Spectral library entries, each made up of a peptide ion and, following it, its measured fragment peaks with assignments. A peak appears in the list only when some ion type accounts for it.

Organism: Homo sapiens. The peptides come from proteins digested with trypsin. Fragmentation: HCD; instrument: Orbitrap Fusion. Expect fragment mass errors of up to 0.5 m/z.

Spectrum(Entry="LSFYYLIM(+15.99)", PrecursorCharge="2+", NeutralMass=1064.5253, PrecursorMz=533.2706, m_z=np.array([120.1, 136.1, 149.1, 166.1, 173.1, 201.2, 279.1, 330.3, 392.2, 511.2, 555.4, 646.4, 656.4, 674.4]), int=np.array([709, 228, 102, 999, 127, 115, 363, 104, 84, 96, 75, 67, 97, 81]), ann=["immonium F", "immonium Y", "y1-NH3", "y1", "a2", "b2", "y2", "b3-H2O", "y3", "b4", "y4", "a5", "b5-H2O", "b5"])
Posterior probability: 0.99

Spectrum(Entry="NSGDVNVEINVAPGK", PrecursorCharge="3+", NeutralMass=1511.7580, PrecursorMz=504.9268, m_z=np.array([129.2, 147.2, 174.1, 186.2, 202.1, 301.2, 357.1, 372.2, 373.2, 374.1, 471.3, 473.3, 570.3, 585.4, 586.4, 587.3, 588.2, 669.3, 670.4, 686.3, 687.4, 698.5, 699.5, 798.4, 815.3, 827.5, 828.5]), int=np.array([96, 80, 69, 121, 106, 999, 74, 356, 87, 176, 152, 169, 141, 381, 100, 218, 71, 155, 77, 139, 78, 328, 113, 124, 66, 160, 68]), ann=["y1-H2O", "y1", "a2", "y2-H2O", "b2", "y3", "b4-NH3", "y4", "y4 M+1", "b4", "y5", "b5", "b6-NH3 or y11++", "y6", "y6 M+1", "b6", "b6 M+1", "b7-NH3", "b7-NH3 M+1", "b7", "b7 M+1", "y7", "y7 M+1", "b8-NH3", "b8", "y8", "y8 M+1"])
Posterior probability: 0.99

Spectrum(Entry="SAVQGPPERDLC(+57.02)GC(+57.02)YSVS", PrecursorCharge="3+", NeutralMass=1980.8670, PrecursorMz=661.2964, m_z=np.array([136.1, 159.1, 187.1, 258.1, 386.2, 443.2, 637.4, 655.4, 764.5, 832.1]), int=np.array([999, 408, 175, 277, 153, 159, 161, 195, 297, 172]), ann=["immonium Y", "b2", "y2-H2O", "b3", "b4", "b5", "b7", "p-H2O+++", "b14++", "y7"])
Posterior probability: 0.99